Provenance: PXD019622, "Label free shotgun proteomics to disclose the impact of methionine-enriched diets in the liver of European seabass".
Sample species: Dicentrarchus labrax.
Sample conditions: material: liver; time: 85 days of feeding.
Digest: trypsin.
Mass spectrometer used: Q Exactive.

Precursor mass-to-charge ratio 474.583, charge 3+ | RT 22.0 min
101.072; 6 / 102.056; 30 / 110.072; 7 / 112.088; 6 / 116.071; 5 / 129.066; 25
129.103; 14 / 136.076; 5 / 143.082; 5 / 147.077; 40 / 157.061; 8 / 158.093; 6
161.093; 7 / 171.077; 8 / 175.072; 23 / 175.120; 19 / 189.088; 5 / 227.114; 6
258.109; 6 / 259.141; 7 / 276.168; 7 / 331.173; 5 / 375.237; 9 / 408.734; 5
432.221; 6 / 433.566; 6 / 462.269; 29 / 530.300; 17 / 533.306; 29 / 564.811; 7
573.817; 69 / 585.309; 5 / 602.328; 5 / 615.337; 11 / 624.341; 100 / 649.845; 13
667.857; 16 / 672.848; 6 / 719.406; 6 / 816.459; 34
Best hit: SSTSSRPSVASVTR - 99%
Mods: none; Measured neutral mass: 1420.727 Da; Residues the ladder does not order: S5-R6, S8-V9
Ions assigned: imm(R-NH3) (112.088); a2 (147.077); b2-H2O (157.061); y1-NH3 (158.093); internal-ST-CO (161.093); internal-ST-H2O (171.077); b2 (175.072); y1 (175.120); internal-ST (189.088); b3-H2O (258.109); y2-NH3 (259.141); y2 (276.168); internal-SSR (331.173); y3 (375.237); y8²⁺ (408.734); internal-TSSR (432.221); y4 (462.269); y10²⁺ (530.300); y5 (533.306); y11-H2O²⁺ (564.811); y11²⁺ (573.817); y12²⁺ (624.341); y13²⁺ (667.857); y7 (719.406); y8 (816.459)